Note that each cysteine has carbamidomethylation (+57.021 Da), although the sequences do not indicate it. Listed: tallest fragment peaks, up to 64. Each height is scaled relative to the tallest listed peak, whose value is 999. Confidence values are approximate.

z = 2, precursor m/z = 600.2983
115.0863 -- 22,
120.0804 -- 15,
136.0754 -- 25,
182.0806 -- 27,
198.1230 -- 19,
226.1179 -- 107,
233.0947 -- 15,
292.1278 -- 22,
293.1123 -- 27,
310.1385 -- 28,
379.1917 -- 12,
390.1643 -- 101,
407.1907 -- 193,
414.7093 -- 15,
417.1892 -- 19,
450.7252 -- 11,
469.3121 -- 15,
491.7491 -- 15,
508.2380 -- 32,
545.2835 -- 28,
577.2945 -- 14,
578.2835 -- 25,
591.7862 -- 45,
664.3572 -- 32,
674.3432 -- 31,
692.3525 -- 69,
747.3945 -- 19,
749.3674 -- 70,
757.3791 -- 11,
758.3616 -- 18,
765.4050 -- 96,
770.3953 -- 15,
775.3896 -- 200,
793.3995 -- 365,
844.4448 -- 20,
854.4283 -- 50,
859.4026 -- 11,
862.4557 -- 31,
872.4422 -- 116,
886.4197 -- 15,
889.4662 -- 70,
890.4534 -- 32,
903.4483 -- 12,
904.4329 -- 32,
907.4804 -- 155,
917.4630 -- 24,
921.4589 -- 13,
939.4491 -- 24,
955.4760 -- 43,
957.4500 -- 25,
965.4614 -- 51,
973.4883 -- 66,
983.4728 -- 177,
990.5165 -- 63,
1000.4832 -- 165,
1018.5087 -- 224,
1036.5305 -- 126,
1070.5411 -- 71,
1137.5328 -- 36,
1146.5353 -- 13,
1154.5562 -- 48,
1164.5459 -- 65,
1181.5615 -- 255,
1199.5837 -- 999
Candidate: EMRKFTPQY
Certainty: 0.99
Mods: none | Chemical formula: C54H82N14O15S | Theoretical neutral mass: 1198.5805 Da | Mass error: +1.3 ppm | Matched intensity: 61% | Cleavages seen: 7 of 8 | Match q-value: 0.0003 | From protein: Inositol hexakisphosphate kinase 2 (IP6K2, Q9UHH9) | Residues: 58-66 | Neutral mass: 1198.582 Da
Peak labels: 120.0804 imm. F, 136.0754 imm. Y, 182.0806 y1, 233.0947 a2, 292.1278 y2-18, 293.1123 y2-17, 310.1385 y2, 390.1643 y3-17, 407.1907 y3, 417.1892 b3, 508.2380 y4, 545.2835 b4, 591.7862 precursor-17^2, 664.3572 a5, 674.3432 b5-18, 692.3525 b5, 765.4050 a6, 775.3896 b6-18, 793.3995 b6, 862.4557 a7, 872.4422 b7-18, 890.4534 b7, 990.5165 a8, 1018.5087 b8, 1070.5411 y8, 1199.5837 precursor

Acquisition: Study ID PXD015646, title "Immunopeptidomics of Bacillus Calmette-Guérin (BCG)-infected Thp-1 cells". Sample details: organism: Homo sapiens infected with Mycobacterium bovis BCG; strain: THP-1; material: macrophage-like cells (PMA-differentiated); treatment: infection with BCG-GFP; extract: HLA class I-bound peptides (W6/32 immunoprecipitation); fraction: pooled odd HPLC fractions. No digest: the peptides were measured without adding a protease. Instrument = Orbitrap Fusion Lumos.